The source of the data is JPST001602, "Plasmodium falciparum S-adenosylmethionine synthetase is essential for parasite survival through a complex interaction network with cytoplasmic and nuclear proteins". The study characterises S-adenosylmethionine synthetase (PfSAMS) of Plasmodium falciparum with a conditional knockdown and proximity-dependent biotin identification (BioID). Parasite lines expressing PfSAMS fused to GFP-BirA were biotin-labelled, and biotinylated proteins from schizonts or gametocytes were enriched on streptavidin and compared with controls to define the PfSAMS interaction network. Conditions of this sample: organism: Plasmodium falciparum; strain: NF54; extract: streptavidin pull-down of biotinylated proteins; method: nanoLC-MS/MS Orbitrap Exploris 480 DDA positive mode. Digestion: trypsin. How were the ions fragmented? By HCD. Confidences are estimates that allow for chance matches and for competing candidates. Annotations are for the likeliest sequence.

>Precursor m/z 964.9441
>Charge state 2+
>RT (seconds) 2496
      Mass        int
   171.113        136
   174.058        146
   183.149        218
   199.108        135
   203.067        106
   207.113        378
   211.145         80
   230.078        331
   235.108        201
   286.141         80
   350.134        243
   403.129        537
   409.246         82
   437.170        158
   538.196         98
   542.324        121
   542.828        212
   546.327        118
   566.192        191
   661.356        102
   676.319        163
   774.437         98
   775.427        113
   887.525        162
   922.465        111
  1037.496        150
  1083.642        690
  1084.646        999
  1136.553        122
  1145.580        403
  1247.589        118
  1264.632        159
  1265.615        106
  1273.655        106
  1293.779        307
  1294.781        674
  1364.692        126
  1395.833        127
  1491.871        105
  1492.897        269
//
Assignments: y5 (676.319), y7 (922.465), y8 (1037.496), y9 (1136.553), y10 (1264.632), b1 (174.058), b3 (403.129), b4 (566.192), y10-NH3 (1247.589), a4 (538.196)
Call: [+42.0106]-MNDYVQVDFVHNMFK (confidence 0.99)
Chemical formula: C87H125N21O25S2
Monoisotopic mass: 1927.8597 Da
Share of listed intensity explained: 20%
Cleavages seen: 8 of 14
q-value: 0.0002